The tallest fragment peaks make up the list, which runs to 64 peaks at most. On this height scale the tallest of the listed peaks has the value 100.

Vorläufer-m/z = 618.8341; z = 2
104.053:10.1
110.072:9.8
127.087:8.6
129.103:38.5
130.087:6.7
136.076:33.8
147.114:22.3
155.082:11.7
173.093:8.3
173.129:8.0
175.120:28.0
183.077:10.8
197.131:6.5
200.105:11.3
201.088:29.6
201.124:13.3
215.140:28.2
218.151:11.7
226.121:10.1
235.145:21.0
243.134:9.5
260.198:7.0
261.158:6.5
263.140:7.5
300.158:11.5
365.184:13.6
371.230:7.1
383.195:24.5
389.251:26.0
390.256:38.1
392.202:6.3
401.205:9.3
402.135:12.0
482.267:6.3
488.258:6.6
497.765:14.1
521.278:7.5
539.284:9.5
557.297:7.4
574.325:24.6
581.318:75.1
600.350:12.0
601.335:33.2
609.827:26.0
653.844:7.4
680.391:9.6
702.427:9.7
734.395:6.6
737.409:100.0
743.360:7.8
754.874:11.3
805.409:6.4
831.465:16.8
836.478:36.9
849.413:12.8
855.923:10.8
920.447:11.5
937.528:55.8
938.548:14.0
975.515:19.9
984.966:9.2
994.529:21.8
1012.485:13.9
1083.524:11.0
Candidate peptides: {"ELYENAKELK": "99%"}
Chemical formula: C55H89N13O19
Calculated monoisotopic mass: 1235.6398 Da
Mass error: +11.2 ppm
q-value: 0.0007
Protein match: Phosphoserine phosphatase (MMP0542, Q6LZT1)
Neutral mass: 1235.654 Da
Order not shown by the fragments: E1-L2, N5-E8
Peak identities: {"129.10": "y1-H2O", "130.09": "y1-NH3", "136.08": "immonium Y", "147.11": "y1", "215.14": "a2", "243.13": "b2", "260.20": "y2", "371.23": "y3-H2O", "497.77": "y8 2+", "609.83": "precursor-H2O 2+", "702.43": "y6", "831.47": "y7", "994.53": "y8"}
Likely interfering peptide: EAVTVGVPHATR (2+), giving y1 175.12, b2 201.09, b3 300.16, b4 401.21, b6 557.30, y5 581.32, y6 680.39, y7 737.41, y8 836.48, y9 937.53

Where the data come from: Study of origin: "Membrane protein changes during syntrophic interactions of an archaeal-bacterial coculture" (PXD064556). Organisms in this study: Nitratidesulfovibrio vulgaris str. Hildenborough and Methanococcus maripaludis S2. Sample details: material: whole cells; medium: CCMA medium, anaerobic, 37 °C; time: stationary phase. Protein cleavage by trypsin. Fragmentation by HCD; spectra measured on Orbitrap Exploris 480.